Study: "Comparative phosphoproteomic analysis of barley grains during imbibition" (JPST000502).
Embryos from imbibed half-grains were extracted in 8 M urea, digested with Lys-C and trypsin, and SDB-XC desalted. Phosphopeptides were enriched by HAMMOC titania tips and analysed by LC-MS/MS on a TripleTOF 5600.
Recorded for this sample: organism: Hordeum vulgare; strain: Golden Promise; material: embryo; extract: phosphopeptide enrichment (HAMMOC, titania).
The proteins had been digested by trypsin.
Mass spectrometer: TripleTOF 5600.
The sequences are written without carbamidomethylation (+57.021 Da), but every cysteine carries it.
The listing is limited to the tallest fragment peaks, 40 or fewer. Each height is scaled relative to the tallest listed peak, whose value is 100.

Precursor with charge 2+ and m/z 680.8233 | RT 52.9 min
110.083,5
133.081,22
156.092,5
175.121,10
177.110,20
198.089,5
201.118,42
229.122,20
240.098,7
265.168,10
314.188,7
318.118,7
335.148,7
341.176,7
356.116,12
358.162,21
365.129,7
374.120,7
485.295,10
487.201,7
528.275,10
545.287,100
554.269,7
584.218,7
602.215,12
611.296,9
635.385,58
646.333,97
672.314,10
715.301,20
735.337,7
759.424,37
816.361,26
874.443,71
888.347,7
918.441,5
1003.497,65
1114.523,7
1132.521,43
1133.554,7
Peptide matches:
#1 DIEEDITPLCR - near certain, 99%
Theoretical neutral mass: 1359.6340 Da | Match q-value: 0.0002 | Order not shown by the fragments: D1-I2, P8-L9
Peak annotations:
110.083,5 [n/a]
133.081,22 [n/a]
156.092,5 [n/a]
175.121,10 [y1]
177.110,20 [n/a]
198.089,5 [n/a]
201.118,42 [n/a]
229.122,20 [b2]
240.098,7 [n/a]
265.168,10 [n/a]
314.188,7 [n/a]
318.118,7 [y2-NH3]
335.148,7 [y2]
341.176,7 [n/a]
356.116,12 [n/a]
358.162,21 [b3]
365.129,7 [n/a]
374.120,7 [int(EED)]
485.295,10 [n/a]
487.201,7 [b4]
528.275,10 [n/a]
545.287,100 [y4]
554.269,7 [n/a]
584.218,7 [b5-H2O]
602.215,12 [n/a]
611.296,9 [n/a]
635.385,58 [n/a]
646.333,97 [y5]
672.314,10 [prec-NH3^2]
715.301,20 [b6]
735.337,7 [n/a]
759.424,37 [y6]
816.361,26 [b7]
874.443,71 [y7]
888.347,7 [n/a]
918.441,5 [n/a]
1003.497,65 [y8]
1114.523,7 [y9-H2O]
1132.521,43 [y9]
1133.554,7 [n/a]